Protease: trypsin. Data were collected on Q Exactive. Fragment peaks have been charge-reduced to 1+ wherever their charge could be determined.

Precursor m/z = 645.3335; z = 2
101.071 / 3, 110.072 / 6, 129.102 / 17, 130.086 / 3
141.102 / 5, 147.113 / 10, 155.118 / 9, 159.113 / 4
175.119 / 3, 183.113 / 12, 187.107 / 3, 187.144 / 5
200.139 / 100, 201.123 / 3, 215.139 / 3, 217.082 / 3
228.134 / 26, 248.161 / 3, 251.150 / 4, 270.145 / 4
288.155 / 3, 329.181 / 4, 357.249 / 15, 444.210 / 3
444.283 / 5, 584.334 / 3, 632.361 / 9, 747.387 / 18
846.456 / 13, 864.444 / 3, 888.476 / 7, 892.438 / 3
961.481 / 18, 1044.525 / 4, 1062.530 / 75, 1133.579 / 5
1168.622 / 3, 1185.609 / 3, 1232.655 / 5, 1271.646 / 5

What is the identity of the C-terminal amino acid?
That is lysine (K).

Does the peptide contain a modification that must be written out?
No, nothing to report.

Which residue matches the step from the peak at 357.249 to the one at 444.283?
Gap 87.034: serine (S), residue mass 87.032.

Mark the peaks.
147.113 y1, 357.249 y3, 444.283 y4, 632.361 y6, 747.387 y7, 846.456 y8, 961.481 y9, 1062.530 y10, 228.134 b2, 329.181 b3, 444.210 b4, 129.102 y1-H2O, 130.086 y1-NH3, 1044.525 y10-H2O, 200.139 a2, 187.144 internal IT-CO, 215.139 internal IT, 217.082 internal TD

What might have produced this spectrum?
NITDVDSTSPLK (confidence 0.99)

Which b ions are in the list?
b2, b3 and b4.

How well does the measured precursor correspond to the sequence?
Calculated m/z: 645.3328; error: +1.1 ppm.

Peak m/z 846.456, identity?
m/z 846.456 is y8: the last 8 residues (VDSTSPLK), charge 1+.

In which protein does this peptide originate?
Importin subunit alpha (NEMVEDRAFT_v1g195115, A7T055), residues 46 to 57.